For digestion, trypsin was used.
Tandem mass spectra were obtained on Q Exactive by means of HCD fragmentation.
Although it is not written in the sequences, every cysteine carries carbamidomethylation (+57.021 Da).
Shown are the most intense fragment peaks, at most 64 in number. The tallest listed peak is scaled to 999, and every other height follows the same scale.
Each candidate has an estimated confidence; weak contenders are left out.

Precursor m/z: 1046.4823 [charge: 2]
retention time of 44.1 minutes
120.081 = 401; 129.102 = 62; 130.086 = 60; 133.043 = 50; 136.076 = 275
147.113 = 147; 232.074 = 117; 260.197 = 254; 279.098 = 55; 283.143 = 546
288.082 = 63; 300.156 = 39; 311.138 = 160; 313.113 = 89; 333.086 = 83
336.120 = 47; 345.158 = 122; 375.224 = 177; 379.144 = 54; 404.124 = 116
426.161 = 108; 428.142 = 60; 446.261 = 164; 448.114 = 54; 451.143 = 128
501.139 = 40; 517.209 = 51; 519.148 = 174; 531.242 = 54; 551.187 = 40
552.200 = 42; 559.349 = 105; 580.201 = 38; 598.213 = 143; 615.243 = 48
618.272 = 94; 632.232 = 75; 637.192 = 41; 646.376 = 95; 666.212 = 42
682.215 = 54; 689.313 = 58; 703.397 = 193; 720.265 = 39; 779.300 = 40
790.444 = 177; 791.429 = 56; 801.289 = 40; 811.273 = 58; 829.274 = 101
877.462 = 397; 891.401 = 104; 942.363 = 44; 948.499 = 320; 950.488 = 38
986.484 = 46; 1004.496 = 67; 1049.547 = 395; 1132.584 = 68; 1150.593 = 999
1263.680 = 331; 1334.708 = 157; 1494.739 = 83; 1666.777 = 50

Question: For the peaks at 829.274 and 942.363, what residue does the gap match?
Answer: That is a gap of 113.089, so it matches leucine or isoleucine (L/I) (residue mass 113.084).

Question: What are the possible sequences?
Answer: FYN[Deamidated]GDCAITTASSGSLADIK
Confidence: very strong

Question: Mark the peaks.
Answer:
ion	m/z
y12	1150.593
a2	283.143
F immonium	120.081
y9	877.462
y11	1049.547
y13	1263.680
y10	948.499
Y immonium	136.076
y2	260.197
y7	703.397
y3	375.224
y4	446.261
b2	311.138
y14	1334.708
y1	147.113
b5	598.213
int. YN[Deamidated]GD	451.143
int. CAI	345.158
int. CA	232.074
int. GDCA	404.124
b3	426.161
y5	559.349
b7	829.274
y6	646.376
y15	1494.739
int. GDC	333.086
y12-H2O	1132.584
int. N[Deamidated]GD	288.082
y1-H2O	129.102
y1-NH3	130.086
b7-H2O	811.273
int. YN[Deamidated]	279.098
int. N[Deamidated]GDC	448.114
y17	1666.777
C(cam) immonium	133.043
int. YN[Deamidated]G	336.120
b8	942.363
a7	801.289
int. LAD	300.156
b5-H2O	580.201

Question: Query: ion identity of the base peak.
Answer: The identity of the m/z 1150.593 peak is y12: the last 12 residues (TTASSGSLADIK), charge 1+.

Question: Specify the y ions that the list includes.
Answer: y1, y2, y3, y4, y5, y6, y7, y9, y10, y11, y12, y13, y14, y15 and y17.

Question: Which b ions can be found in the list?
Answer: b2, b3, b5, b7 and b8.

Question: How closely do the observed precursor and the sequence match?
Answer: The calculated m/z comes out at 1046.4806, for an error of +1.6 ppm.